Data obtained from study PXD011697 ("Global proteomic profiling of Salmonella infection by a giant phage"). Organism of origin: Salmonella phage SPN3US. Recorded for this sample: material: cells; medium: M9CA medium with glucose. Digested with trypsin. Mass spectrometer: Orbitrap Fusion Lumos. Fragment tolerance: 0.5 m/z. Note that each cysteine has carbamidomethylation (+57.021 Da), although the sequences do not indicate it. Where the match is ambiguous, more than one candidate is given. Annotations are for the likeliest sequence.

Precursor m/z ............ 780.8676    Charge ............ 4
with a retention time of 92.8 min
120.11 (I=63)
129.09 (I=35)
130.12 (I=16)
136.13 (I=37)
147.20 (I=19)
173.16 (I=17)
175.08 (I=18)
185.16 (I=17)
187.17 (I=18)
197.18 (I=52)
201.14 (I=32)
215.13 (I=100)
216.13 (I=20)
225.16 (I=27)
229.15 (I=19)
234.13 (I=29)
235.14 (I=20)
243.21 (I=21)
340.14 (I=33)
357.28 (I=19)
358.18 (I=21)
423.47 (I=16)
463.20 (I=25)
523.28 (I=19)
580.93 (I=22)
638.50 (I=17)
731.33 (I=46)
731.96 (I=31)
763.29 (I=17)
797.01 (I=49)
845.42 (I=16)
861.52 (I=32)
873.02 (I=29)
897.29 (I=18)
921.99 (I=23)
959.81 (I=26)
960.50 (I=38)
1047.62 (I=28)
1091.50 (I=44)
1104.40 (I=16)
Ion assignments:
ion	m/z
a2	215.13
Imm-F	120.11
y14++	797.01
y13++	731.33
y8	960.50
y1-H2O	129.09
b3-H2O	340.14
y15++	861.52
y24+++	873.02
y2	234.13
y19++	1047.62
b2-H2O	225.16
y4	463.20
y25+++	921.99
y10++	580.93
b2	243.21
b3	358.18
y1	147.20
y16++ or b8-NH3	897.29
y11++	638.50
y7++	423.47
y7	845.42
y20++	1104.40
Potential peptides:
  EIDFGNTHLAETAEMGEDEADRILTQSK - 99%
Modified residues: none
Calculated monoisotopic mass: 3119.4353 Da
Cleavages seen: 15 of 27
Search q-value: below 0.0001
Source protein: Uncharacterized protein (SPN3US_0039, G5DED2)
Observed mass: 3119.441 Da
Residues the ladder does not order: E1-I2, G5-H8, A10-A13, G16-E17, E19-A20, R22-L24, T25-Q26